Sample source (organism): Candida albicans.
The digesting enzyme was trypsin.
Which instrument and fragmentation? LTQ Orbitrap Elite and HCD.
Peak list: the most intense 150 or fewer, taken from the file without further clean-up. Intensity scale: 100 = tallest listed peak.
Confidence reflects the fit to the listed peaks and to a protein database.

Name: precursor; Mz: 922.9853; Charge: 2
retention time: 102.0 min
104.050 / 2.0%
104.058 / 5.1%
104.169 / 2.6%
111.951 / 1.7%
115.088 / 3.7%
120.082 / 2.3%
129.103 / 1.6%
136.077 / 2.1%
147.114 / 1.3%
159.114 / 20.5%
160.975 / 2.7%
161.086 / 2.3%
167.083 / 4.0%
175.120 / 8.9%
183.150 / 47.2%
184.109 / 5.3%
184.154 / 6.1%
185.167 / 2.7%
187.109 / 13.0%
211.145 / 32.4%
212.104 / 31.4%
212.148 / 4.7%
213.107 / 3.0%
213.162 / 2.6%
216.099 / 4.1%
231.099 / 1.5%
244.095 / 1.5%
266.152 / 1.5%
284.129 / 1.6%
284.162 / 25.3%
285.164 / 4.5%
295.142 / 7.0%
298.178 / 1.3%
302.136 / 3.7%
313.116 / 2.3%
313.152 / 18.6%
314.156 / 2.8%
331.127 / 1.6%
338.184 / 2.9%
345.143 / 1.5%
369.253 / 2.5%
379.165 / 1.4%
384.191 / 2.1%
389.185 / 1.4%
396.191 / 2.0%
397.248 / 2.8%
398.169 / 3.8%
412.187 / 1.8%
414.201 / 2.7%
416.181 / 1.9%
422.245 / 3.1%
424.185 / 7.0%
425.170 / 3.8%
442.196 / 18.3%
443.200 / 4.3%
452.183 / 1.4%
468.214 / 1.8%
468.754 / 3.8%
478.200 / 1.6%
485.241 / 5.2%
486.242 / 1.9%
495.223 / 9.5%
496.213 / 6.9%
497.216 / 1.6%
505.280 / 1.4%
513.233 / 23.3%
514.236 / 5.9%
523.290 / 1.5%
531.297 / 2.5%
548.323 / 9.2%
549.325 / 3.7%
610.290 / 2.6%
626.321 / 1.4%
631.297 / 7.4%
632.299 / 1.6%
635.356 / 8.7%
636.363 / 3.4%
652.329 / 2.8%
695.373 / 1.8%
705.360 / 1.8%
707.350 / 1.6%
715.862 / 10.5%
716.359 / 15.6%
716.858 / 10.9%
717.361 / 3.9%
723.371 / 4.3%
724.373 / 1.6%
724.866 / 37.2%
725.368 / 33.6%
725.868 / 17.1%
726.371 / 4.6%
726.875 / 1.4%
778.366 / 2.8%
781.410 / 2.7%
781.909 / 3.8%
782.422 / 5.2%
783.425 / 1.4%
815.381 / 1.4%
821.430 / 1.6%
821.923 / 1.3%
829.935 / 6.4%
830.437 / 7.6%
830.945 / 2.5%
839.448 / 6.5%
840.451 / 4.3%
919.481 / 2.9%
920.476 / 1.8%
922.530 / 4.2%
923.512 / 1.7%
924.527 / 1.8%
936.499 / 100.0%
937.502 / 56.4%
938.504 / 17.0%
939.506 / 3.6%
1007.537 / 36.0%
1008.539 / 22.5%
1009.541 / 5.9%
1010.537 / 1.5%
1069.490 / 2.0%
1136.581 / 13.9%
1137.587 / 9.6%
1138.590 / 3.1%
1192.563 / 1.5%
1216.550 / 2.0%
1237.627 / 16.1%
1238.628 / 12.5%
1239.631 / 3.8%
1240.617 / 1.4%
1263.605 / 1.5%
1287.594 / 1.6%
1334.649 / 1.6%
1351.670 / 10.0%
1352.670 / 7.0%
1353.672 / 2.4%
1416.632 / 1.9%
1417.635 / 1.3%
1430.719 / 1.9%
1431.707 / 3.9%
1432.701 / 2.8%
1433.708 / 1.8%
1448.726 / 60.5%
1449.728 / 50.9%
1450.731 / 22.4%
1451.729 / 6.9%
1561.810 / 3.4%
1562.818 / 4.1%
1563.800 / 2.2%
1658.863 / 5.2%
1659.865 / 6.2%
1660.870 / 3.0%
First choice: SVPLPNTEAPGFSPIYR [secure]
PTMs: none | Formula: C85H129N21O25 | Calculated monoisotopic mass: 1843.9468 Da | Intensity explained: 87% | Protein's organism: Candida albicans | Precursor neutral mass: 1843.956 Da
Assignments:
120.082	imm(F)
136.077	imm(Y)
159.114	a(2)
175.120	y(1)
183.150	internal PL-CO
184.109	internal PN-CO
184.154	internal PL-CO M+1
187.109	b(2)
211.145	internal PL
212.104	internal PN
212.148	internal PL M+1
213.107	internal PN M+1
216.099	internal NT
231.099	internal TE
266.152	b(3)-H2O
284.162	b(3)
285.164	b(3) M+1
295.142	internal PNT-H2O
298.178	internal SPI
302.136	internal TEA
313.152	internal PNT
314.156	internal PNT M+1
338.184	y(2)
345.143	internal NTE
369.253	a(4)
389.185	internal PGFS
397.248	b(4)
416.181	internal NTEA
422.245	internal PLPN
442.196	internal PNTE
443.200	internal PNTE M+1
468.754	y(8)(2+)
513.233	internal PNTEA
514.236	internal PNTEA M+1
523.290	internal PLPNT
531.297	y(4)-NH3
548.323	y(4)
549.325	y(4) M+1
610.290	internal PNTEAP
635.356	y(5)
636.363	y(5) M+1
715.862	y(13)-H2O(2+)
716.359	y(13)-NH3(2+)
716.858	y(13)-NH3(2+) M+1
717.361	y(13)-NH3(2+) M+2
724.866	y(13)(2+)
725.368	y(13)(2+) M+1
725.868	y(13)(2+) M+2
726.371	y(13)(2+) M+3
781.410	y(14)(2+)
781.909	y(14)(2+) M+1
782.422	y(6)
783.425	y(6) M+1
821.430	y(7)-H2O
829.935	y(15)(2+)
830.437	y(15)(2+) M+1
830.945	y(15)(2+) M+2
839.448	y(7)
840.451	y(7) M+1
919.481	y(8)-NH3
920.476	y(8)-NH3 M+1
936.499	y(8)
937.502	y(8) M+1
938.504	y(8) M+2
939.506	y(8) M+3
1007.537	y(9)
1008.539	y(9) M+1
1009.541	y(9) M+2
1010.537	y(9) M+3
1136.581	y(10)
1137.587	y(10) M+1
1138.590	y(10) M+2
1237.627	y(11)
1238.628	y(11) M+1
1239.631	y(11) M+2
1334.649	y(12)-NH3
1351.670	y(12)
1352.670	y(12) M+1
1353.672	y(12) M+2
1430.719	y(13)-H2O
1431.707	y(13)-NH3
1432.701	y(13)-NH3 M+1
1433.708	y(13)-NH3 M+2
1448.726	y(13)
1449.728	y(13) M+1
1450.731	y(13) M+2
1451.729	y(13) M+3
1561.810	y(14)
1562.818	y(14) M+1
1658.863	y(15)
1659.865	y(15) M+1
1660.870	y(15) M+2
Apparently also in the isolation window: AGDSVAEFYQFPEEEK/2 at m/z 923.42, with y(1) 147.114, b(3) 244.095, b(4) 331.127, y(5) 631.297, y(6) 778.366, y(8) 1069.490, y(11) 1416.632